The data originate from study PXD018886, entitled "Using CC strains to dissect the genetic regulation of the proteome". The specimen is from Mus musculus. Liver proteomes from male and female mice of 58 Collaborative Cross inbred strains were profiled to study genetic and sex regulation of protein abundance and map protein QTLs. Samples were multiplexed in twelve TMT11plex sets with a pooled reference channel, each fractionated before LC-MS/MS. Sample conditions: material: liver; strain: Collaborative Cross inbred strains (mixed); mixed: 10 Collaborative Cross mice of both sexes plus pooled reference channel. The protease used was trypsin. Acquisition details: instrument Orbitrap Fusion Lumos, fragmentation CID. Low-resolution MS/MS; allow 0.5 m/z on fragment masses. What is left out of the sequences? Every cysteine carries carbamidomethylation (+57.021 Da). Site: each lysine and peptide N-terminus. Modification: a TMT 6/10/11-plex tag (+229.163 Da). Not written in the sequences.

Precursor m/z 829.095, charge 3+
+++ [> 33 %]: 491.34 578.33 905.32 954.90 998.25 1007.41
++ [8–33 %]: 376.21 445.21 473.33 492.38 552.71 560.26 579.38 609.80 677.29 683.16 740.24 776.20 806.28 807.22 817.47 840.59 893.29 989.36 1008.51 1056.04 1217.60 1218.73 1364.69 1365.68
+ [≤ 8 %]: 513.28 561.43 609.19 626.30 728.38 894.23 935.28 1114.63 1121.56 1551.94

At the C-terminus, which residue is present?
It is lysine (K).

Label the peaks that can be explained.
y1 (376.21), y2 (491.34), y3 (578.33), y4 (677.29), y5 (806.28), y6 (935.28), y7 (1121.56), y10(2+) (740.24), b3 (473.33), b7 (893.29), b8 (1007.41), b9(2+) (552.71), b10 (1217.60), b10(2+) (609.80), b11 (1364.69), b11(2+) (683.16), b12(2+) (776.20), b13(2+) (840.59), b14(2+) (905.32), b15(2+) (954.90), b16(2+) (998.25), y3-H2O (560.26), b4-NH3 (513.28), a3 (445.21), y2 13C (492.38), y3 13C (579.38), y5 13C (807.22), b7 13C (894.23), b8 13C (1008.51)

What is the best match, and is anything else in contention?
{"SVGGYEANPIFWEEVSDK": "very strong"}

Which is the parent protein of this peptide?
Sarcosine dehydrogenase, mitochondrial (Sardh, Q99LB7), residues 328 to 345.

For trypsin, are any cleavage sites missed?
There are none.

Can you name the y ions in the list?
y1, y2, y3, y4, y5, y6, y7 and y10.

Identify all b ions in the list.
b3, b7, b8, b9, b10, b11, b12, b13, b14, b15 and b16.